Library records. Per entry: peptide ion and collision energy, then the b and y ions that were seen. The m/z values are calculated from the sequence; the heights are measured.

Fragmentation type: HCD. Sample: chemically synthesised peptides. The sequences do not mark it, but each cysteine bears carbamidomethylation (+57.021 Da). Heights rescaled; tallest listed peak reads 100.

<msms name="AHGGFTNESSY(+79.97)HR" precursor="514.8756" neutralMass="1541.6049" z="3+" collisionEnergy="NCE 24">
<x>175.119 209.103 266.125 312.178 321.623 343.156 365.139 407.678 429.661 470.215 486.682 537.206 555.208 571.262 610.740 639.251 642.240 667.762 685.305 729.272 814.348 858.314 972.357</x>
<i>2 45 2 3 7 2 22 5 6 7 9 6 8 8 3 8 26 100 13 39 11 6 3</i>
<ann>"y1" "b2" "b3" "y2" "y4^2" "b7^2" "y5^2" "b8^2" "y6^2" "b5" "y7^2" "y8^2" "y3" "b6" "y9^2" "y10^2" "y4" "y11^2" "b7" "y5" "b8" "y6" "y7"</ann>
</msms>

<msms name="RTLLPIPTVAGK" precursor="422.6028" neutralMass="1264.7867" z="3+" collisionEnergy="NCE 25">
<x>204.134 242.666 275.171 286.674 291.192 371.240 374.240 391.742 475.287 484.324 572.340 581.377 694.461 782.477</x>
<i>2 3 5 29 17 9 5 2 7 100 72 1 15 2</i>
<ann>"y2" "b4^2" "y3" "y6^2" "b5^2" "b3" "y4" "y8^2" "y5" "b4" "y6" "b5" "b6" "y8"</ann>
</msms>

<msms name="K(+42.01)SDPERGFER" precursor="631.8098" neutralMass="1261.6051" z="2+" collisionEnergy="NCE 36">
<x>175.119 258.145 332.680 373.172 445.728 503.241 508.251 890.448 959.458 1088.501</x>
<i>13 4 5 4 100 1 6 1 1 4</i>
<ann>"y1" "b2" "y5^2" "b3" "y7^2" "y8^2" "y4" "y7" "b8" "b9"</ann>
</msms>